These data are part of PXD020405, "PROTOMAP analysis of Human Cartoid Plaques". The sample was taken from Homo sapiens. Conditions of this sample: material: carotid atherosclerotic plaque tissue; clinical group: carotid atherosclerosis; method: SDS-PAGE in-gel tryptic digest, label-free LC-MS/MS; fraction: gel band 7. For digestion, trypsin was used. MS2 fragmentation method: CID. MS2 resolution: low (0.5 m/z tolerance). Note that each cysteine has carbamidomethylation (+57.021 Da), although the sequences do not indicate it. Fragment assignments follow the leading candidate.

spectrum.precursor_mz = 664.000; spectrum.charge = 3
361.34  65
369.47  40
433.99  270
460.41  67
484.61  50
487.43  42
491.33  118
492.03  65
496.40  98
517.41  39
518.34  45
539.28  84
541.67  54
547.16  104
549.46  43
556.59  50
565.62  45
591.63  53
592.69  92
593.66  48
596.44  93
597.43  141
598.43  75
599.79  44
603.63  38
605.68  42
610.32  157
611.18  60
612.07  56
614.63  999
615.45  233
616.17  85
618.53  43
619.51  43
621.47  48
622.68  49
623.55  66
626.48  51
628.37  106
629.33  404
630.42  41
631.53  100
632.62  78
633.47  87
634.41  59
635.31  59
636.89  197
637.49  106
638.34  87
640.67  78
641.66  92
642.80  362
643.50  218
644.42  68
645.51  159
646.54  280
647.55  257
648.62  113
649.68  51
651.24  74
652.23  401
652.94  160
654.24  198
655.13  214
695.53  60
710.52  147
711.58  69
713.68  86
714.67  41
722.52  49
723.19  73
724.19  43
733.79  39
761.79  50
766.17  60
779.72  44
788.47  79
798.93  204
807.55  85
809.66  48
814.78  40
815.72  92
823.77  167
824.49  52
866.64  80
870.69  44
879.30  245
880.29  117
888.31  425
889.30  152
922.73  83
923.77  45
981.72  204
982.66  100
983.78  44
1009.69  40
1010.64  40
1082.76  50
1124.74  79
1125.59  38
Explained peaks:
361.34 → y3+ +VDK
460.41 → y4+ +V
597.43 → y5+ +H
710.52 → y6+ +I
809.66 → y7+ +V
866.64 → y8+ +G
433.99 → y8++
981.72 → y9+ +N[Deamidated]
491.33 → y9++
1082.76 → y10+ +T
823.77 → y15++
888.31 → y16++ +E
547.16 → b5+
807.55 → b7+ +IM[Oxidation]
815.72 → b15++
922.73 → b17++ +VD
496.40 → b9-H2O++
592.69 → y11++ or y16+++
711.58 → y6+ iso1
982.66 → y9+ iso1
Best hit: SKESDIM[Oxidation]TTN[Deamidated]GVIHVVDK, probability 0.98
Modified residues: oxidation on M7 and deamidation on N10
Formula: C83H140N22O32S
Theoretical neutral mass: 1988.9725 Da
Bonds covered: 13 of 17
Species: Homo sapiens
Precursor neutral mass: 1988.978 Da
Stretches of unproven order: S1-K2, S4-D5, I6-M7, V16-D17